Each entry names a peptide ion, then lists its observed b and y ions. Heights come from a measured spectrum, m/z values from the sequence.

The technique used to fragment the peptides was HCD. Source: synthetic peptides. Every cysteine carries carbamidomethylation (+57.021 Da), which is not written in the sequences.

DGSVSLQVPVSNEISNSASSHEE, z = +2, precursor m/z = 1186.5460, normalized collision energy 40
pic 148.060 / 8 y1
pic 173.056 / 16 b2
pic 260.088 / 90 b3
pic 359.156 / 19 b4
pic 414.162 / 100 y3
pic 446.188 / 39 b5
pic 501.194 / 41 y4
pic 559.272 / 14 b6
pic 588.226 / 45 y5
pic 659.263 / 22 y6
pic 687.331 / 18 b7
pic 746.295 / 39 y7
pic 860.338 / 23 y8
pic 947.370 / 53 y9
pic 1060.454 / 16 y10

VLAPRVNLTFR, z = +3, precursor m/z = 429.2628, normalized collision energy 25
pic 175.119 / 1 y1
pic 213.160 / 12 b2
pic 284.197 / 1 b3
pic 322.187 / 1 y2
pic 423.235 / 1 y3
pic 453.269 / 1 y7(2+)
pic 501.796 / 25 y8(2+)
pic 537.314 / 100 y9(2+)
pic 593.856 / 42 y10(2+)
pic 749.430 / 1 y6

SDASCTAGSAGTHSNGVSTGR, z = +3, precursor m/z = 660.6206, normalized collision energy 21
pic 203.066 / 24 b2
pic 274.103 / 26 b3
pic 361.135 / 21 b4
pic 457.726 / 6 y9(2+)
pic 521.166 / 13 b5
pic 536.760 / 16 y11(2+)
pic 572.279 / 11 y12(2+)
pic 615.795 / 13 y13(2+)
pic 644.305 / 100 y14(2+)
pic 679.824 / 79 y15(2+)
pic 693.251 / 10 b7
pic 730.348 / 86 y16(2+)
pic 810.363 / 90 y17(2+)
pic 853.879 / 74 y18(2+)
pic 889.398 / 37 y19(2+)

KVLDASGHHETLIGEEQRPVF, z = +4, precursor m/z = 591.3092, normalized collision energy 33
pic 166.086 / 100 y1
pic 228.171 / 7 b2
pic 362.207 / 9 y3
pic 392.532 / 6 b11(3+)
pic 456.282 / 6 b4
pic 473.249 / 13 b9(2+)
pic 518.309 / 22 y4
pic 537.770 / 29 b10(2+)
pic 588.294 / 59 b11(2+)
pic 636.318 / 37 y17(3+)
pic 644.836 / 60 b12(2+)
pic 644.848 / 60 y11(2+)
pic 646.367 / 44 y5
pic 667.676 / 8 b18(3+)
pic 701.378 / 19 b13(2+)
pic 729.889 / 14 b14(2+)
pic 775.410 / 38 y6
pic 794.410 / 13 b15(2+)
pic 808.431 / 8 b8
pic 904.452 / 10 y7
pic 961.474 / 38 y8
pic 1074.533 / 8 b10
pic 1074.558 / 8 y9

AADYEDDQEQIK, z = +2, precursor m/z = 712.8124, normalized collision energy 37
pic 143.081 / 59 b2
pic 147.113 / 24 y1
pic 258.108 / 100 b3
pic 260.197 / 18 y2
pic 388.255 / 18 y3
pic 517.298 / 17 y4
pic 645.357 / 21 y5
pic 760.384 / 18 y6
pic 875.411 / 49 y7
pic 1004.453 / 37 y8
pic 1167.516 / 9 y9
pic 1282.543 / 9 y10

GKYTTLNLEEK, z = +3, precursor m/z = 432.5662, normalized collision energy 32
pic 147.113 / 63 y1
pic 186.124 / 30 b2
pic 203.103 / 5 y3(2+)
pic 259.645 / 4 y4(2+)
pic 276.155 / 68 y2
pic 349.187 / 16 b3
pic 405.198 / 40 y3
pic 450.235 / 22 b4
pic 518.282 / 57 y4
pic 551.282 / 42 b5
pic 555.787 / 6 y9(2+)
pic 575.293 / 2 b10(2+)
pic 632.325 / 100 y5
pic 664.366 / 9 b6
pic 745.409 / 12 y6
pic 778.409 / 5 b7

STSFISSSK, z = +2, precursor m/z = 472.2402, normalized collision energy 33
pic 147.113 / 52 y1
pic 189.087 / 52 b2
pic 234.145 / 24 y2
pic 321.177 / 31 y3
pic 334.684 / 3 y6(2+)
pic 408.209 / 91 y4
pic 521.293 / 89 y5
pic 668.361 / 55 y6
pic 755.393 / 100 y7
pic 856.441 / 5 y8

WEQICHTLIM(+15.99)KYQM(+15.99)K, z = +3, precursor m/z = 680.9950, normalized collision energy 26
pic 147.113 / 21 y1
pic 316.129 / 47 b2
pic 444.188 / 12 b3
pic 662.841 / 19 y10(2+)
pic 713.365 / 8 y5
pic 742.857 / 20 y11(2+)
pic 799.399 / 44 y12(2+)
pic 863.428 / 100 y13(2+)
pic 874.418 / 10 b13(2+)
pic 927.949 / 49 y14(2+)
pic 947.936 / 8 b14(2+)

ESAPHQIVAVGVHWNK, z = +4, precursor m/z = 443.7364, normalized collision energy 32
pic 131.081 / 15 y2(2+)
pic 147.113 / 15 y1
pic 217.082 / 3 b2
pic 261.156 / 17 y2
pic 292.651 / 33 y4(2+)
pic 304.168 / 2 y8(3+)
pic 337.191 / 1 y9(3+)
pic 342.185 / 9 y5(2+)
pic 370.696 / 46 y6(2+)
pic 420.230 / 50 y7(2+)
pic 447.235 / 47 y3
pic 455.748 / 56 y8(2+)
pic 463.258 / 38 y12(3+)
pic 495.609 / 35 y13(3+)
pic 505.283 / 15 y9(2+)
pic 519.288 / 7 y14(3+)
pic 548.299 / 3 y15(3+)
pic 561.825 / 4 y10(2+)
pic 584.294 / 59 y4
pic 625.854 / 6 y11(2+)
pic 683.362 / 10 y5
pic 694.383 / 8 y12(2+)
pic 740.384 / 100 y6
pic 742.910 / 1 y13(2+)
pic 839.452 / 23 y7
pic 910.489 / 24 y8
pic 1009.558 / 7 y9
pic 1122.642 / 3 y10
pic 1250.700 / 1 y11